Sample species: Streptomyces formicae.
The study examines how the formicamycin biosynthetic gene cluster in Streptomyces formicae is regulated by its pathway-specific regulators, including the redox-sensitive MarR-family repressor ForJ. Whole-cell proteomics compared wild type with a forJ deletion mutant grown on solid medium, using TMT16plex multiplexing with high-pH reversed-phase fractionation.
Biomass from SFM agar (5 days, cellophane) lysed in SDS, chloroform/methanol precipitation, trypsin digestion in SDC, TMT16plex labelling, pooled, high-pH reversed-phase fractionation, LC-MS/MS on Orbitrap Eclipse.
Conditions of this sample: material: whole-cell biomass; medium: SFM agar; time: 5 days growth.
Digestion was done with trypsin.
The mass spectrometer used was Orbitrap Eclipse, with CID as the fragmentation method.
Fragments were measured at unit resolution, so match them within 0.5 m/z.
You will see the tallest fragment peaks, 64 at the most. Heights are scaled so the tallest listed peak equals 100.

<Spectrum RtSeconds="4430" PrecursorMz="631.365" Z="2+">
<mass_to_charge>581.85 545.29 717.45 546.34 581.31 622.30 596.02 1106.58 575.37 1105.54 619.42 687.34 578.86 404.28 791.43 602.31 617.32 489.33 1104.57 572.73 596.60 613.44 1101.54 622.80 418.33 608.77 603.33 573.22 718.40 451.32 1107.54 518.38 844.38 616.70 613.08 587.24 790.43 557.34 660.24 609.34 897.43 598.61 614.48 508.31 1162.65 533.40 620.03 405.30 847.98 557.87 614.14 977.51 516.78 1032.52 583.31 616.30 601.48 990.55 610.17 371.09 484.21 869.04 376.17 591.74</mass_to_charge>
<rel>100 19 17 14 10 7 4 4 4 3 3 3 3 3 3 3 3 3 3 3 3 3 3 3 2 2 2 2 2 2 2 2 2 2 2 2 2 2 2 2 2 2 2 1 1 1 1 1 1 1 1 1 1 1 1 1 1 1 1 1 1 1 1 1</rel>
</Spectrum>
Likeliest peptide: [TMTpro]-IAIDSWPR
Estimated probability: 98%
Other contenders: n/a
Modified residues: a TMTpro tag on the N-terminus; Theoretical neutral mass: 1260.7151 Da; Intensity explained: 16%; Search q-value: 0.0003; Neutral mass: 1260.715 Da
Annotated peaks: 545.29 = y4 | 717.45 = b4 | 602.31 = b3 | 489.33 = b2 | 418.33 = b1 | 718.40 = b4 M+1